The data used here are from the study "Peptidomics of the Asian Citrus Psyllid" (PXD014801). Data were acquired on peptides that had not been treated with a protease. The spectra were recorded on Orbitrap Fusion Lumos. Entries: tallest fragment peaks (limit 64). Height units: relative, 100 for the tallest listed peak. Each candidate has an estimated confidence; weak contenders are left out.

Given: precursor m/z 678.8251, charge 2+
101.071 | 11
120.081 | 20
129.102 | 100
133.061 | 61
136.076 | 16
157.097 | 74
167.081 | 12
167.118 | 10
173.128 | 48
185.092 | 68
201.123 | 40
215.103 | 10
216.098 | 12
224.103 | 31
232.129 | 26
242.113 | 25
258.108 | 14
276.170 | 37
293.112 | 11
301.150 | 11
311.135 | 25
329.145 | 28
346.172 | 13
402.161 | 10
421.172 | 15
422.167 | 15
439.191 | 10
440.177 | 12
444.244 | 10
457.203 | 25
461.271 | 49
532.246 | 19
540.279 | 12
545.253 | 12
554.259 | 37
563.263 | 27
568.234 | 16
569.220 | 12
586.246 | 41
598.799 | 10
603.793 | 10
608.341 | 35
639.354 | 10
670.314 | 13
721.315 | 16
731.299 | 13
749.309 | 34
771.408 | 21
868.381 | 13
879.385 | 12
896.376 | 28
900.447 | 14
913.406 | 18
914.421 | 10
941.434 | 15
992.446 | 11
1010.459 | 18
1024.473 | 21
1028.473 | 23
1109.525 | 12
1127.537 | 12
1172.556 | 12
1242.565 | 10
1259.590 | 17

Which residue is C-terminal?
N, that is, asparagine.

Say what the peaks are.
- imm Q, 101.071
- imm F, 120.081
- y1, 133.061
- imm Y, 136.076
- a2, 157.097
- b2-H2O, 167.081
- internal-TV-CO, 173.128
- b2, 185.092
- internal-TV, 201.123
- y2-NH3, 215.103
- internal-SQ, 216.098
- b3-H2O, 224.103
- y2, 232.129
- b3, 242.113
- internal-QE, 258.108
- internal-FK, 276.170
- internal-EY, 293.112
- a4, 301.150
- b4-H2O, 311.135
- b4, 329.145
- internal-GSQE, 402.161
- internal-QEY, 421.172
- b5-H2O, 439.191
- b5-NH3, 440.177
- y4-NH3, 444.244
- b5, 457.203
- y4, 461.271
- internal-YFKT, 540.279
- b10-H2O++, 554.259
- b10++, 563.263
- b6-H2O, 568.234
- b6-NH3, 569.220
- b6, 586.246
- b11-H2O++, 603.793
- y5, 608.341
- parent-NH3++, 670.314
- a7, 721.315
- b7-H2O, 731.299
- b7, 749.309
- y6, 771.408
- a8, 868.381
- b8, 896.376
- y7, 900.447
- b9, 1024.473
- y10, 1172.556
- y11-NH3, 1242.565
- y11, 1259.590

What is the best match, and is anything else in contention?
PSGSQEYFKTVN
Certainty: confident, 99%

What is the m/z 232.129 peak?
What appears at m/z 232.129 is y2, namely the last 2 residues (VN), charge 1+.

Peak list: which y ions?
y1, y2, y4, y5, y6, y7, y10 and y11.